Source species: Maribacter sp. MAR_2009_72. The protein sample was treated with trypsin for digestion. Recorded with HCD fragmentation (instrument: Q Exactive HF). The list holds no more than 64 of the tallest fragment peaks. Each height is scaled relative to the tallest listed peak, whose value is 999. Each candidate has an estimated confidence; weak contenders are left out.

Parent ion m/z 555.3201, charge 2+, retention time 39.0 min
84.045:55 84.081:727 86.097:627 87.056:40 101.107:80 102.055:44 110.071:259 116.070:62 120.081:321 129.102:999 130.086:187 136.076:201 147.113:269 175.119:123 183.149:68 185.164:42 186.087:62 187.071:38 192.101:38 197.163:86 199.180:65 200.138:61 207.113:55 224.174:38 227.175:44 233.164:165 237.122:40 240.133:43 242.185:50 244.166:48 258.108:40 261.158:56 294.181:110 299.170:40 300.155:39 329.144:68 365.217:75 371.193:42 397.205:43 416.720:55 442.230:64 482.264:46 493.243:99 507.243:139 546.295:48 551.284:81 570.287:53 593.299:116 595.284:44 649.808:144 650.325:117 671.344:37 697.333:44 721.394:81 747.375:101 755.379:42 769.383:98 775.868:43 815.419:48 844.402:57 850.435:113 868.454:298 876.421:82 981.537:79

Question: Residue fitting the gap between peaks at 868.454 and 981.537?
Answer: The gap is 113.083, which matches leucine or isoleucine (L/I), residue mass 113.084.

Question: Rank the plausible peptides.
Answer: KIVGAAFEFK
Confidence: very high

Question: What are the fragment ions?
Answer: {"y_1+": 147.113, "y_2+": 294.181, "y_4+": 570.287, "y_7+": 769.383, "y_8+": 868.454, "y_9+": 981.537, "b_2+": 242.185, "b_9++": 482.264, "y_1-H2O+": 129.102, "y_1-NH3+": 130.086, "y_8-H2O+": 850.435, "b_2-H2O+": 224.174, "a_1+": 101.107, "int. VGAA": 299.170, "immonium E-H2O": 84.045, "immonium K-NH3": 84.081, "immonium L/I": 86.097, "immonium E": 102.055, "immonium F": 120.081}

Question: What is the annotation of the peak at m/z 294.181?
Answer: Ion y_2+ is the peak at m/z 294.181: the last 2 residues (FK), charge 1+.

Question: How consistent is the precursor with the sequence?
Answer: Compared with the calculated m/z (555.3213), the error amounts to -2.2 ppm.

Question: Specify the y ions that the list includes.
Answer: y1, y2, y4, y7, y8 and y9.

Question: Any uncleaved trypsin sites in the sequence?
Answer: Yes; the enzyme missed 1, after K1.